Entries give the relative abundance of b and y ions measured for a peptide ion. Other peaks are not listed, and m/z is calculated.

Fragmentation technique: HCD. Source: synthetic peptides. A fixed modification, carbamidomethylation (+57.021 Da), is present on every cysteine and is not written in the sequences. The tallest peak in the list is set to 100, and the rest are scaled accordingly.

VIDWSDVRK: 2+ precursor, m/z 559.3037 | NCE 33
147.113: 4.00 = y1
213.160: 16.00 = b2
303.214: 3.00 = y2
328.187: 12.00 = b3
395.714: 8.00 = y6 2+
402.282: 33.01 = y3
453.227: 12.00 = y7 2+
509.769: 11.00 = y8 2+
517.309: 8.00 = y4
604.341: 28.00 = y5
790.421: 39.99 = y6
905.448: 100.00 = y7
1018.532: 10.00 = y8

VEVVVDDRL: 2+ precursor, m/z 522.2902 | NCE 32
229.118: 100.00 = b2
288.203: 14.00 = y2
328.187: 26.00 = b3
403.230: 39.99 = y3
427.255: 4.00 = b4
518.257: 25.00 = y4
617.325: 64.99 = y5
716.394: 66.99 = y6
815.462: 75.00 = y7
944.505: 14.00 = y8

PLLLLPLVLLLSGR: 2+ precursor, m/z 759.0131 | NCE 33
175.119: 3.00 = y1
211.144: 33.01 = b2
319.172: 2.00 = y3
324.228: 47.00 = b3
432.257: 2.00 = y4
437.312: 31.01 = b4
484.319: 2.00 = y9 2+
545.341: 2.00 = y5
550.396: 7.00 = b5
658.425: 4.00 = y6
757.493: 3.00 = y7
870.577: 2.00 = y8
967.630: 100.00 = y9
1080.714: 21.00 = y10
1193.798: 15.00 = y11
1306.882: 10.00 = y12
1419.966: 2.00 = y13

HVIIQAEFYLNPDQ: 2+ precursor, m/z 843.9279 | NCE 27
147.076: 28.00 = y1
237.135: 7.00 = b2
262.103: 13.00 = y2
350.219: 7.00 = b3
359.156: 100.00 = y3
396.224: 2.00 = b7 2+
463.303: 7.00 = b4
469.758: 4.00 = b8 2+
473.199: 20.00 = y4
551.290: 3.00 = b9 2+
591.361: 8.00 = b5
607.832: 2.00 = b10 2+
662.398: 8.00 = b6
770.893: 6.00 = b13 2+
791.441: 15.00 = b7
896.415: 3.00 = y7
938.509: 20.00 = b8
1101.573: 25.00 = b9
1214.657: 26.00 = b10
1328.700: 45.00 = b11
1540.779: 2.00 = b13

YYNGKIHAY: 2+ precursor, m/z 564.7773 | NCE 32
182.081: 40.99 = y1
253.118: 22.95 = y2
327.134: 29.52 = b2
390.177: 59.03 = y3
401.714: 13.11 = y7 2+
438.722: 8.20 = b7 2+
441.177: 4.92 = b3
474.240: 8.20 = b8 2+
483.246: 24.58 = y8 2+
498.198: 1.64 = b4
503.261: 19.68 = y4
626.293: 3.28 = b5
631.356: 6.56 = y5
688.378: 42.63 = y6
739.377: 8.20 = b6
802.421: 100.00 = y7
876.436: 6.56 = b7
965.484: 32.79 = y8